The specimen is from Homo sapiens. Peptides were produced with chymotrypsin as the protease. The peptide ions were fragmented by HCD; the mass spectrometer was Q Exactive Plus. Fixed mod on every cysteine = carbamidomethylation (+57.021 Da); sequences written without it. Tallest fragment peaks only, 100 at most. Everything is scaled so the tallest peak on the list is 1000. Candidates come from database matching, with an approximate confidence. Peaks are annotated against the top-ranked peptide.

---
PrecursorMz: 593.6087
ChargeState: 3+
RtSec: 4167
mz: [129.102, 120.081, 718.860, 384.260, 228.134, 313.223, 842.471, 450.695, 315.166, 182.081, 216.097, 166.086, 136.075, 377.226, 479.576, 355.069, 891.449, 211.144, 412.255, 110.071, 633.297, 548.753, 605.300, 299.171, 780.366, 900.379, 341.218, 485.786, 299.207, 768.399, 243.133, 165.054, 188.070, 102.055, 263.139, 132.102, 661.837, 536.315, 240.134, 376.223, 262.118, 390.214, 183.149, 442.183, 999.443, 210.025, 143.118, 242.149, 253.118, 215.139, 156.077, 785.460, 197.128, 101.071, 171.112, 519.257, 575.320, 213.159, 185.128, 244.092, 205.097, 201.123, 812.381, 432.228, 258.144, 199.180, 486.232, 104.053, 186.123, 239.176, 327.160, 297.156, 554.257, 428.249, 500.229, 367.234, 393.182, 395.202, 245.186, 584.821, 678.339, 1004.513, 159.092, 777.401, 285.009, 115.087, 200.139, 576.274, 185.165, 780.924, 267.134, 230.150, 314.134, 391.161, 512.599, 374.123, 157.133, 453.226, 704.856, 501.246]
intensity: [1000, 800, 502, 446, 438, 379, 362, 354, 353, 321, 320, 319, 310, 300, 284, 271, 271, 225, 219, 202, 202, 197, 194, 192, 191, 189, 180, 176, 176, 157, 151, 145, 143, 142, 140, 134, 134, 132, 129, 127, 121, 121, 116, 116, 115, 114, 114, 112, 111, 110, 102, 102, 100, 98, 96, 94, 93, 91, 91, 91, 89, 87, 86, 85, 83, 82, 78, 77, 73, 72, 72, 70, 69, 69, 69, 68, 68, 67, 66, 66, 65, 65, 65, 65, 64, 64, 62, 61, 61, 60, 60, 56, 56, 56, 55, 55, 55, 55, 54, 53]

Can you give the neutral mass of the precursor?
The calculation (m/z − 1.00728) × 3 returns 1777.804 Da.

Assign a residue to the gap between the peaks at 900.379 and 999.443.
gap=99.064; residue=valine (V); residue mass=99.068

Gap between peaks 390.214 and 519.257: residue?
The match is glutamate (E): gap 129.043, residue mass 129.043.

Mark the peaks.
Imm-Q at 101.071 | Imm-E at 102.055 | Imm-H at 110.071 | Imm-F at 120.081 | Imm-W at 159.092 | y(1) at 205.097 | a(2) at 230.150 | b(2)-H2O at 240.134 | b(2) at 258.144 | y(2) at 262.118 | int. EKG-H2O at 297.156 | int. EKG at 315.166 | y(3) at 390.214 | int. FQD at 391.161 | b(6)++ at 393.182 | b(3) at 395.202 | b(7)-NH3++ at 442.183 | b(7)++ at 450.695 | b(8)++ at 500.229 | y(4)-H2O at 501.246 | y(4) at 519.257 | y(5) at 633.297 | y(6) at 780.366 | b(7) at 900.379 | b(8) at 999.443

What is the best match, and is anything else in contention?
KEHFQDDVFNEKGW
Estimated confidence: 99%